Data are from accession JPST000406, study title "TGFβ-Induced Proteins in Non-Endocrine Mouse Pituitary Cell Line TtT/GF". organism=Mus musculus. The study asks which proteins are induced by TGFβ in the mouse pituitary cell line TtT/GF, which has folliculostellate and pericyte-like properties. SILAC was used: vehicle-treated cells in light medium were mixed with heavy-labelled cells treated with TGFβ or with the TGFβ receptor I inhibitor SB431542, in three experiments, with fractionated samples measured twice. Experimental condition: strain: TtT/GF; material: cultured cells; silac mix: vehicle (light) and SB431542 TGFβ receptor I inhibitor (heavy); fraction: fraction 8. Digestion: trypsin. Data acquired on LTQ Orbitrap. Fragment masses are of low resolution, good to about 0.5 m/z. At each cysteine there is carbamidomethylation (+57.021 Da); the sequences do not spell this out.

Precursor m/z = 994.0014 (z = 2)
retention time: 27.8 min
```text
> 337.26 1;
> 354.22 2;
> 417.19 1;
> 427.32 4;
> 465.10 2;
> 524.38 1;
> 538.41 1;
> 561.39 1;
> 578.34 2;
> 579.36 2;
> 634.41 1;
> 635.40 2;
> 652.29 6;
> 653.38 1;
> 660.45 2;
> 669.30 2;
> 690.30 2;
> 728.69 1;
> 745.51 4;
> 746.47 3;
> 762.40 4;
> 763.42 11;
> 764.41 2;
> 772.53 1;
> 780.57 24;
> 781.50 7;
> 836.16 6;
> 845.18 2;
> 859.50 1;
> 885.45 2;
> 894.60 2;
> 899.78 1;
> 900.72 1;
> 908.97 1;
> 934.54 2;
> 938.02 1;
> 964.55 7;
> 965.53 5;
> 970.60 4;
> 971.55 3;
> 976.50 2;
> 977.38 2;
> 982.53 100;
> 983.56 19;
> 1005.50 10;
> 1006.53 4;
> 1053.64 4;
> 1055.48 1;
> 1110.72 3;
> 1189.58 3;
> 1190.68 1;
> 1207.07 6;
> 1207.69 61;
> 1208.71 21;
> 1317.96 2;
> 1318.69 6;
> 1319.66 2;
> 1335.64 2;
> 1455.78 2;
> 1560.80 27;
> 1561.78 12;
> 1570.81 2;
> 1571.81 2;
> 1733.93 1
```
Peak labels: 885.45 = y7, 982.53 = y8, 1053.64 = y9, 1110.72 = y10, 1207.69 = y11, 1560.80 = y14, 845.18 = y15++, 427.32 = b4, 524.38 = b5, 652.29 = b6, 780.57 = b7, 934.54 = b9, 1005.50 = b10, 1455.78 = b14, 1570.81 = b15, 964.55 = y8-H2O, 1189.58 = y11-H2O, 1318.69 = y12-NH3, 836.16 = y15-H2O++, 634.41 = b6-H2O, 635.40 = b6-NH3, 762.40 = b7-H2O, 763.42 = b7-NH3, 859.50 = b8-H2O, 653.38 = b6 13C, 764.41 = b7-NH3 13C, 781.50 = b7 13C, 983.56 = y8 13C, 1006.53 = b10 13C, 1208.71 = y11 13C, 1319.66 = y12-NH3 13C, 1561.78 = y14 13C, 1571.81 = b15 13C
Call: IGQQPQQPGAPPQQDYTK(+6) [99%]
Modified residues: a heavy SILAC label on K18; Calculated monoisotopic mass: 1985.9902 Da; Precursor error: -1.0 ppm; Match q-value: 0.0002; Organism: Mus musculus; Order not fixed by the main ion series: I1-Q3, P12-Q14, Y16-K18